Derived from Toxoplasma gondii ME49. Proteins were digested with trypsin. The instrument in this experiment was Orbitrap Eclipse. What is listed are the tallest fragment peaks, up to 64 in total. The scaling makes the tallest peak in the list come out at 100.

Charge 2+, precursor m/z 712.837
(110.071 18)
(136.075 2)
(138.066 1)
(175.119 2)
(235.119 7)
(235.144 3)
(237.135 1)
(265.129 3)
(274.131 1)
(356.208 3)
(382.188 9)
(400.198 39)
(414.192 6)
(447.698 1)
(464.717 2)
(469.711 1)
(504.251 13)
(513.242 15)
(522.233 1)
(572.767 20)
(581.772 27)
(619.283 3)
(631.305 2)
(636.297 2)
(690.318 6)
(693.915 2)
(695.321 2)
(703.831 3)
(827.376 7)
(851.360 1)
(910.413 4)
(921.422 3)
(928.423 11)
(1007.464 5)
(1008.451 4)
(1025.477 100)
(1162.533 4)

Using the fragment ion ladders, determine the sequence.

Precursor neutral mass is 1423.659 Da (m/z 712.837, charge state 2+).

In the y series, reading runs from the C-terminus and begins at water plus a proton (19.018):
y1 175.119: +156.101 = R
y? 504.251: +329.132 = an unread stretch
y? 619.283: +115.032 = D
y? 690.318: +71.035 = A
y? 827.376: +137.058 = H
y? 928.423: +101.047 = T
y? 1025.477: +97.054 = P
y? 1162.533: +137.056 = H
The gap from the last y ion to the whole peptide (MH+) is 262.13, which corresponds to maybe V + Y; order not shown

The b series goes from the N-terminus, and its starting value is a proton (1.007):
b? 400.198: +399.191 = an unread stretch
b? 921.422: +521.224 = an unread stretch
b? 1008.451: +87.029 = S
Beyond the last b ion, up to the whole peptide (MH+, less water): 398.21 = an unread stretch

Given the precursor mass, the b ion at 1008.451 and the y ion at 175.119 break bonds that are 242.10 apart: maybe N + Q; order not shown

That gives (262.13 Da)HPTHADS(242.10 Da)R; these steps do not settle the rest.

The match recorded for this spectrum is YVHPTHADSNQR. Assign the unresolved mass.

- YV: calculated 262.132, observed 262.13
- NQ: calculated 242.102, observed 242.10
Total: 1423.659 Da calculated, 1423.659 Da from the precursor.

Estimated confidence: secure, 99%
Explained peaks:
Imm-H: 110.071
Imm-Y: 136.075
y1: 175.119
int(HP): 235.119
a2: 235.144
int(VH): 237.135
b3-H2O: 382.188
b3: 400.198
y7^2+: 414.192
y8^2+: 464.717
y4: 504.251
y9^2+: 513.242
int(PTHAD): 522.233
y10-H2O^2+: 572.767
y10^2+: 581.772
y5: 619.283
y11^2+: 631.305
y6: 690.318
p-H2O^2+: 703.831
y7: 827.376
y8-H2O: 910.413
b8: 921.422
y8: 928.423
y9-H2O: 1007.464
b9: 1008.451
y9: 1025.477
y10: 1162.533